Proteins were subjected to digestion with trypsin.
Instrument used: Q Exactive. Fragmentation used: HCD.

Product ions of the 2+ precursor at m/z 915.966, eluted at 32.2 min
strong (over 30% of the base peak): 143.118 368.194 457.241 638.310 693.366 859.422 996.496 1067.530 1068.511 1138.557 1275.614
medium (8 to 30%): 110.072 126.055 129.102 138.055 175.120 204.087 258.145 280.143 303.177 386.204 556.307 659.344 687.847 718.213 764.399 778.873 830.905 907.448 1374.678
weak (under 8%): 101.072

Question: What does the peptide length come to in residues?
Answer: A total of 17 residues.

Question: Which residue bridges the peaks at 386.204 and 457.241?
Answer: Difference 71.037, in line with alanine (A) (residue mass 71.037).

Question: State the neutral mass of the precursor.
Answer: 1829.917 Da, the result of (m/z minus 1.00728) times 2.

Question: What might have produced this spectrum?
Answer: (cam)-ISQAVHAAHAEINEAGR
Match probability: 90%

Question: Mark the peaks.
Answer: Q immonium (101.07), H immonium (110.07), a(1) (143.12), y(1) (175.12), b(2) (258.15), y(3) (303.18), b(3)-H2O (368.19), b(3) (386.20), b(4) (457.24), b(5) (556.31), y(12) 2+ (638.31), y(6) (659.34), y(13) 2+ (687.85), b(6) (693.37), b(7) (764.40), y(15)-NH3 2+ (778.87), y(16) 2+ (830.91), y(8) (859.42), p-NH3 2+ (907.45), y(9) (996.50), y(10) (1067.53), y(11) (1138.56), y(12) (1275.61), y(13) (1374.68)